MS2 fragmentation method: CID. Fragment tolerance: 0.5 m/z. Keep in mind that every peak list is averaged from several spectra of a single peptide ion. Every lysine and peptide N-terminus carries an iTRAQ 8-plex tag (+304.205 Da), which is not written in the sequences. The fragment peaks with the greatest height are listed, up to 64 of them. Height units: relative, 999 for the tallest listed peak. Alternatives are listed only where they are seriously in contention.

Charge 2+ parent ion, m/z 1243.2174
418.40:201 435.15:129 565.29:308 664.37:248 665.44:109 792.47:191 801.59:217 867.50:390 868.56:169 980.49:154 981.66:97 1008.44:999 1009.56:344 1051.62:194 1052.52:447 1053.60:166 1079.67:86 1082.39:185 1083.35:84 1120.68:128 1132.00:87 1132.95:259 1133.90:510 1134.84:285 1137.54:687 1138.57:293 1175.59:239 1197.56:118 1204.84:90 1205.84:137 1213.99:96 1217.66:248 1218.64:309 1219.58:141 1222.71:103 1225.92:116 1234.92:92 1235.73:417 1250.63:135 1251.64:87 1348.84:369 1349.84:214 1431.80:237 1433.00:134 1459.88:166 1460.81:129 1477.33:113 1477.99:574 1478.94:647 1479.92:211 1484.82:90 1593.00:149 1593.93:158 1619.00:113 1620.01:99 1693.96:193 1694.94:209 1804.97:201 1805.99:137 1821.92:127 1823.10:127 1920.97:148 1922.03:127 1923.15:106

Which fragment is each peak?
b1 at 418.40, y3 at 435.15, b2 at 565.29, b3 at 664.37, b3 isotope at 665.44, b4 at 792.47, y4 at 867.50, y4 isotope at 868.56, y5 or a6 at 980.49, b6 at 1008.44, b6 isotope at 1009.56, y6 at 1051.62, y7-H2O or b7-NH3 at 1120.68, b7 at 1137.54, y8-H2O at 1217.66, y8-NH3 at 1218.64, y8-NH3 isotope at 1219.58, y8 at 1235.73, b8 at 1250.63, b8 isotope at 1251.64, y9 at 1348.84, y9 isotope at 1349.84, y10-H2O at 1459.88, y10 at 1477.99, y10 isotope at 1478.94, y11 at 1593.00, y11 isotope at 1593.93, b12 at 1619.00, b12 isotope at 1620.01, y12 at 1693.96, y12 isotope at 1694.94, y13-NH3 at 1804.97, y13-NH3 isotope at 1805.99, y13 at 1821.92, y13 isotope at 1823.10, y14 at 1920.97, y14 isotope at 1922.03

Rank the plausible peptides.
LFVQTDEIPSAIKPYR
Chance of being right: 99%

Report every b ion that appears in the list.
b1, b2, b3, b4, b6, b7, b8 and b12.